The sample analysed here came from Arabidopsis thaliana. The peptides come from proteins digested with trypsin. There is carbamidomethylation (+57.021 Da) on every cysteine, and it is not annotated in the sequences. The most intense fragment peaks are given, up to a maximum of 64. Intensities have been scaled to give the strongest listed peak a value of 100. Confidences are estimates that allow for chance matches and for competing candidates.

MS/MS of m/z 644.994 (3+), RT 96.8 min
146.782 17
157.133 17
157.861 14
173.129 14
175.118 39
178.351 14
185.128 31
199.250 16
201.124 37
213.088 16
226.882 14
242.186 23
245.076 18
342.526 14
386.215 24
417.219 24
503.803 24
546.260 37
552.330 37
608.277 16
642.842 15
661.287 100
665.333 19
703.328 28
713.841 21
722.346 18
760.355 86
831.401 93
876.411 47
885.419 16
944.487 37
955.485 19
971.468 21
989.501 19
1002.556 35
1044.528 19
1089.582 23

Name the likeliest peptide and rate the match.
LASSPDGTFLLAVDEQNR
Match confidence: confident, 99%

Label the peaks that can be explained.
661.287 y5 | 831.401 y7 | 760.355 y6 | 876.411 b9 | 175.118 y1 | 944.487 y8 | 546.260 y4 | 185.128 b2 | 417.219 y3 | 989.501 b10 | 245.076 int(DE) | 157.133 a2 | 213.088 int(PD)